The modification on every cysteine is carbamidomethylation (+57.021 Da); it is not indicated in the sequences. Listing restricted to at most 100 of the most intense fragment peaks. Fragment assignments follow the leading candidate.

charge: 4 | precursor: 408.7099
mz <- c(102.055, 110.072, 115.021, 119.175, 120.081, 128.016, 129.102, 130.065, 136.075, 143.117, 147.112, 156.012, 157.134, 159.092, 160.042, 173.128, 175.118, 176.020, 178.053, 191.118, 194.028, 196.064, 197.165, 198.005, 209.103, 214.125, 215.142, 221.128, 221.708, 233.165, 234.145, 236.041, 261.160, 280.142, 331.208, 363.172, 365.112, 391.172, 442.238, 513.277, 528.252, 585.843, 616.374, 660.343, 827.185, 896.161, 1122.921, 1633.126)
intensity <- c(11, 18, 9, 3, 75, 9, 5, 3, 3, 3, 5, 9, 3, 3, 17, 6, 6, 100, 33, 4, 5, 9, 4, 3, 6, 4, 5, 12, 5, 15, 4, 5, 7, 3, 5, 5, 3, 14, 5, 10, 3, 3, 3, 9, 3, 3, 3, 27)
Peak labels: 147.112 y1; 234.145 y2; 442.238 y4; 513.277 y5; 660.343 y6; 528.252 b5; 129.102 y1-H2O; 221.128 a2; 280.142 internal AHA; 102.055 imm. E; 110.072 imm. H; 120.081 imm. F
Candidate: TFAHATLTEFAAHSK
Confidence: strong, 90%
Mods: none | Formula: C74H110N20O22 | Calculated monoisotopic mass: 1630.8104 Da | Precursor mass error: +0.1 ppm | Cleavages seen: 6 of 14 | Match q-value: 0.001

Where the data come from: Proteins were proteolysed with trypsin. Source instrument: Orbitrap Fusion. The software merged each recognised isotope cluster into one peak at charge 1.